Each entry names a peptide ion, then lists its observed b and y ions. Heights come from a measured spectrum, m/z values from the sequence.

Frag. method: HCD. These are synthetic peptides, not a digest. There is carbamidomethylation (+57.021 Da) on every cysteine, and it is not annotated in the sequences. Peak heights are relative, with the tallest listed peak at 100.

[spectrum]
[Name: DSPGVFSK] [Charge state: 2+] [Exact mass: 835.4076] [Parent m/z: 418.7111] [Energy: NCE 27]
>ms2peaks
[147.113, 2] = y1
[203.066, 11] = b2
[234.145, 4] = y2
[317.682, 100] = y6++
[361.198, 2] = y7++
[381.213, 8] = y3
[480.282, 3] = y4
[537.303, 19] = y5
[634.356, 38] = y6

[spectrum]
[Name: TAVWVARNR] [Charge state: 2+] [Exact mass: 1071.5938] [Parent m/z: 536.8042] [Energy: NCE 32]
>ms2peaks
[173.092, 100] = b2
[175.119, 51] = y1
[272.160, 40] = b3
[289.162, 15] = y2
[308.188, 10] = y5++
[401.228, 37] = y6++
[445.263, 4] = y3
[450.762, 60] = y7++
[458.240, 27] = b4
[486.280, 29] = y8++
[516.300, 27] = y4
[557.308, 5] = b5
[615.369, 30] = y5
[801.448, 53] = y6
[898.489, 23] = b8
[900.516, 11] = y7

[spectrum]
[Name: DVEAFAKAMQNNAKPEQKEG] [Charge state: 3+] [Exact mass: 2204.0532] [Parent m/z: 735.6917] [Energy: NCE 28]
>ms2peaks
[205.082, 7] = y2
[215.103, 80] = b2
[333.177, 20] = y3
[344.145, 60] = b3
[408.217, 5] = y7++
[415.182, 47] = b4
[443.735, 2] = y8++
[461.235, 11] = y4
[546.263, 2] = b10++
[557.778, 4] = y10++
[562.251, 12] = b5
[621.807, 4] = y11++
[633.288, 15] = b6
[660.306, 8] = b12++
[687.331, 100] = y6
[695.825, 8] = b13++
[722.846, 23] = y13++
[786.894, 26] = y14++
[815.426, 18] = y7
[822.412, 43] = y15++
[832.420, 10] = b8
[872.920, 9] = b16++
[886.463, 12] = y8
[895.946, 55] = y16++
[931.465, 44] = y17++
[936.949, 6] = b17++
[963.460, 8] = b9
[995.986, 57] = y18++
[1000.506, 4] = y9
[1000.997, 19] = b18++
[1091.519, 4] = b10
[1114.549, 6] = y10
[1373.648, 3] = y12

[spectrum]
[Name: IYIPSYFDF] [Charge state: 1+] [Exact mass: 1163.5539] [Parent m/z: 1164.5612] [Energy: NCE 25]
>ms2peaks
[277.155, 7] = b2
[390.239, 3] = b3
[428.182, 1] = y3
[591.245, 3] = y4
[737.387, 6] = b6
[775.330, 100] = y6
[884.455, 4] = b7
[888.414, 14] = y7
[999.482, 1] = b8

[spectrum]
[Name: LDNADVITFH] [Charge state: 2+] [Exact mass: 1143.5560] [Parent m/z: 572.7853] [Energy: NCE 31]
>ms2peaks
[156.077, 100] = y1
[229.118, 54] = b2
[303.145, 45] = y2
[343.161, 34] = b3
[404.193, 67] = y3
[414.198, 9] = b4
[517.277, 52] = y4
[529.225, 7] = b5
[616.345, 30] = y5
[628.294, 5] = b6
[731.372, 55] = y6
[741.378, 2] = b7
[802.409, 25] = y7
[916.452, 34] = y8
[1031.479, 32] = y9

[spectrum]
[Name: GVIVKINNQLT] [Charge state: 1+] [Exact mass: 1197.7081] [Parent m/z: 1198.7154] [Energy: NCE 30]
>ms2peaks
[157.097, 3] = b2
[270.181, 100] = b3
[369.250, 58] = b4
[497.345, 16] = b5
[589.294, 2] = y5
[610.429, 87] = b6
[702.378, 3] = y6
[724.472, 25] = b7
[830.473, 27] = y7
[838.515, 17] = b8
[929.541, 12] = y8
[966.573, 17] = b9
[1042.625, 4] = y9
[1079.657, 19] = b10

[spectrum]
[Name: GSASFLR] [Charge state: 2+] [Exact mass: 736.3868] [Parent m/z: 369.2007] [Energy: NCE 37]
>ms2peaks
[145.061, 24] = b2
[175.119, 77] = y1
[216.098, 1] = b3
[288.203, 35] = y2
[435.271, 45] = y3
[522.303, 100] = y4
[593.341, 48] = y5

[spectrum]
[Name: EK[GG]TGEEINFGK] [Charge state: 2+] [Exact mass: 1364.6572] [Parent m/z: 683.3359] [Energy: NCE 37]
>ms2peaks
[147.113, 29] = y1
[204.134, 87] = y2
[351.203, 89] = y3
[372.188, 28] = b2
[465.246, 100] = y4
[473.235, 11] = b3
[578.330, 36] = y5
[618.815, 2] = y10++
[659.299, 3] = b5
[707.372, 34] = y6
[788.342, 5] = b6
[836.415, 13] = y7
[893.436, 66] = y8
[901.426, 3] = b7
[994.484, 91] = y9

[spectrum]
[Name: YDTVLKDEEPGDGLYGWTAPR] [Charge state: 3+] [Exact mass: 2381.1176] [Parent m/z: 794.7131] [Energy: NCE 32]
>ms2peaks
[175.119, 8] = y1
[272.172, 17] = y2
[279.098, 18] = b2
[315.672, 2] = y5++
[343.209, 18] = y3
[380.145, 14] = b3
[425.714, 2] = y7++
[444.257, 31] = y4
[479.214, 6] = b4
[592.298, 6] = b5
[630.336, 25] = y5
[645.317, 17] = y12++
[687.357, 98] = y6
[710.317, 7] = b13++
[835.420, 4] = b7
[850.421, 100] = y7
[895.921, 3] = y16++
[952.463, 2] = y17++
[963.505, 8] = y8
[964.462, 8] = b8
[1020.526, 19] = y9
[1052.521, 2] = y19++
[1093.505, 24] = b9
[1135.553, 7] = y10
[1192.575, 10] = y11
[1247.579, 1] = b11
[1289.627, 11] = y12
[1362.606, 2] = b12
[1418.670, 1] = y13
[1419.627, 9] = b13
[1532.712, 4] = b14

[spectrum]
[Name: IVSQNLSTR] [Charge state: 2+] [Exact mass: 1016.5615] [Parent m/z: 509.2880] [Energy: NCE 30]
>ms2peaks
[175.119, 4] = y1
[213.160, 17] = b2
[276.167, 1] = y2
[300.192, 2] = b3
[363.199, 8] = y3
[403.212, 3] = y7++
[452.746, 2] = y8++
[476.283, 5] = y4
[590.326, 16] = y5
[718.384, 8] = y6
[805.416, 100] = y7
[904.485, 13] = y8

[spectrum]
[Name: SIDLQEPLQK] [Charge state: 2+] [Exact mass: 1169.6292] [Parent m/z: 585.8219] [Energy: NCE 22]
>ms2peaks
[147.113, 49] = y1
[201.123, 57] = b2
[275.171, 4] = y2
[316.150, 45] = b3
[371.708, 3] = y6++
[428.250, 1] = y7++
[429.234, 17] = b4
[485.308, 37] = y4
[485.764, 14] = y8++
[542.306, 2] = y9++
[557.293, 11] = b5
[614.351, 36] = y5
[686.336, 13] = b6
[742.409, 45] = y6
[783.388, 2] = b7
[855.493, 18] = y7
[896.472, 2] = b8
[970.520, 100] = y8
[1024.531, 8] = b9

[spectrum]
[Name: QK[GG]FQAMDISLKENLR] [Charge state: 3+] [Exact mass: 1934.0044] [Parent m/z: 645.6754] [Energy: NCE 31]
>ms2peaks
[175.119, 7] = y1
[288.203, 2] = y2
[330.195, 10] = y5++
[371.204, 5] = b2
[386.737, 7] = y6++
[402.246, 10] = y3
[430.253, 25] = y7++
[482.221, 3] = b7++
[486.795, 46] = y8++
[518.272, 6] = b3
[531.289, 31] = y4
[544.309, 16] = y9++
[609.829, 19] = y10++
[645.348, 100] = y11++
[646.331, 12] = b4
[659.383, 37] = y5
[709.377, 28] = y12++
[717.368, 14] = b5
[772.468, 23] = y6
[782.911, 63] = y13++
[859.500, 60] = y7
[903.980, 4] = y14++
[963.435, 4] = b7
[972.584, 7] = y8
[1087.611, 18] = y9
[1218.651, 5] = y10
[1289.688, 4] = y11

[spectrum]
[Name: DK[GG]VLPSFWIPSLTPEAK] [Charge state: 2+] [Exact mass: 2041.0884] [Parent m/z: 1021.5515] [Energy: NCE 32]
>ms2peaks
[218.150, 6] = y2
[358.172, 15] = b2
[444.245, 37] = y4
[457.241, 37] = b3
[545.293, 11] = y5
[570.325, 31] = b4
[571.316, 3] = y10++
[658.377, 3] = y6
[667.377, 2] = b5
[745.409, 3] = y7
[754.409, 2] = b6
[793.435, 1] = y14++
[842.462, 100] = y8
[901.478, 3] = b7
[955.546, 16] = y9
[1087.557, 3] = b8
[1141.625, 10] = y10
[1200.641, 5] = b9
[1288.694, 4] = y11
[1375.726, 4] = y12
[1472.778, 52] = y13
[1585.862, 9] = y14
[1684.931, 3] = y15

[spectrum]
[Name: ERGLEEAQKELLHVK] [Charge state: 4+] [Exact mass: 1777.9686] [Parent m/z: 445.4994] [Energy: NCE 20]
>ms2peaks
[147.113, 4] = y1
[192.124, 14] = y3++
[246.181, 6] = y2
[248.666, 4] = y4++
[293.153, 19] = b5++
[305.208, 11] = y5++
[343.172, 4] = b3
[355.885, 41] = y9+++
[357.674, 15] = b6++
[383.240, 28] = y3
[398.900, 33] = y10+++
[433.777, 15] = y7++
[441.914, 13] = y11+++
[456.257, 43] = b4
[496.324, 17] = y4
[497.806, 29] = y8++
[511.939, 14] = b13+++
[533.324, 78] = y9++
[544.962, 4] = b14+++
[550.649, 4] = y14+++
[585.299, 42] = b5
[585.791, 34] = b10++
[597.846, 100] = y10++
[609.408, 4] = y5
[642.333, 39] = b11++
[662.367, 25] = y11++
[698.875, 10] = b12++
[714.342, 30] = b6